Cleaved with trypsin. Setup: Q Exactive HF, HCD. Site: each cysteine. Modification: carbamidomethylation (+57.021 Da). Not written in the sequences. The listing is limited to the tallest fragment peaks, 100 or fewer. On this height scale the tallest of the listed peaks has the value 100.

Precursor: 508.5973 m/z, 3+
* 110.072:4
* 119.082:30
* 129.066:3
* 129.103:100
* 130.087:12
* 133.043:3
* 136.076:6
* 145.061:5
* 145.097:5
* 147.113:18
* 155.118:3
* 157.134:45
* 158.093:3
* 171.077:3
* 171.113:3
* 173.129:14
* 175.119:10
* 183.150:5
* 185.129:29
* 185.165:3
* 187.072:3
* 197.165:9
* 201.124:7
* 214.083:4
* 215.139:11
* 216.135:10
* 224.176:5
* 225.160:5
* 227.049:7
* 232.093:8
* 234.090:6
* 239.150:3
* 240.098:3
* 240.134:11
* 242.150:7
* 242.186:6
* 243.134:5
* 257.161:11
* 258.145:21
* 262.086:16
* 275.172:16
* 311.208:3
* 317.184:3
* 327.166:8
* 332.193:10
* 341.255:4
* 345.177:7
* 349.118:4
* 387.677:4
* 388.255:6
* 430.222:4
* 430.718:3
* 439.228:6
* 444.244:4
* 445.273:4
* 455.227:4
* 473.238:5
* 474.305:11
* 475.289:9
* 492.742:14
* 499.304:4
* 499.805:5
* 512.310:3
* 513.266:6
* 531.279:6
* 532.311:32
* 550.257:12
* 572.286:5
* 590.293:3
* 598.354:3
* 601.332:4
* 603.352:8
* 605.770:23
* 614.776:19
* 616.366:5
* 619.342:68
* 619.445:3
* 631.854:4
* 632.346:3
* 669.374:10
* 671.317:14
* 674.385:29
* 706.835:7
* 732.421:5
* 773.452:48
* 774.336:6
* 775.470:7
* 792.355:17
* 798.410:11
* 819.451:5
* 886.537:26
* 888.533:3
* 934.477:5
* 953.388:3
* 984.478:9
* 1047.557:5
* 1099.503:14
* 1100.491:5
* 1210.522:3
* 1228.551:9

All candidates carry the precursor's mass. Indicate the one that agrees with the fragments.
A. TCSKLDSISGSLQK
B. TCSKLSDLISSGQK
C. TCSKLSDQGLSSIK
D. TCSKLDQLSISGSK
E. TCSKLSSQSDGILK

A.

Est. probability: 99%
Peak assignments:
147.113,y1
275.172,y2
388.255,y3
475.289,y4
532.311,y5
619.342,y6
732.421,y7
819.451,y8
934.477,y9
1047.557,y10
631.854,y12^2
262.086,b2
349.118,b3
590.293,b5
792.355,b7
129.103,y1-H2O
130.087,y1-NH3
257.161,y2-H2O
258.145,y2-NH3
601.332,y6-H2O
572.286,b5-H2O
774.336,b7-H2O
387.677,b7-H2O^2
234.090,a2
214.083,SGS-H2O internal
232.093,SGS internal
345.177,SISG internal
444.244,SKLD internal
133.043,C(cam) immonium
Likely also present: KLVAEVSLR, charge 2, m/z 507.82; its peaks: y1 175.119, b2 242.186, b3 341.255, y4 474.305, y6 674.385, y7 773.452, y8 886.537